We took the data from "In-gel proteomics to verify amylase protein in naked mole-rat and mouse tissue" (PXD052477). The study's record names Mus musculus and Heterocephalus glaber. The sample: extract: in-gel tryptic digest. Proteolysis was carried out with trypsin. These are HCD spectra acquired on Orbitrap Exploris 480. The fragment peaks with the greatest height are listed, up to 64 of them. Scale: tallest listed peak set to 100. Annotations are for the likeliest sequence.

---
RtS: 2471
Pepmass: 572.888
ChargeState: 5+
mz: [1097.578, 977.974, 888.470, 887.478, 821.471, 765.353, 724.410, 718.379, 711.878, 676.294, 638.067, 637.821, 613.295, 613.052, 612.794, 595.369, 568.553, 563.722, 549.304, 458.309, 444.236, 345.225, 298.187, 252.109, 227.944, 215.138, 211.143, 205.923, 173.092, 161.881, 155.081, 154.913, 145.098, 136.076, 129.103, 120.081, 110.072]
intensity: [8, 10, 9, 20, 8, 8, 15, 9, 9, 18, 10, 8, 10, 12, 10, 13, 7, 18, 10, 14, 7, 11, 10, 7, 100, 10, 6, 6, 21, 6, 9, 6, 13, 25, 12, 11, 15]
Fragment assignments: 110.072 [imm H]; 136.076 [imm Y]; 173.092 [a(2)]; 298.187 [y(5)++]; 345.225 [y(3)]; 444.236 [y(7)++]; 458.309 [y(4)]; 549.304 [y(9)++]; 595.369 [y(5)]; 711.878 [y(12)++]; 724.410 [y(6)]; 887.478 [y(7)]
Top hit: EALVNHSEDTADRPPMPIYEHLGLR [90%]
Chemical formula: C124H194N36O40S | Theoretical neutral mass: 2859.3974 Da | Matched intensity: 34% | Stretches of unproven order: E1-R13, P14-M16, P17-I18, G23-R25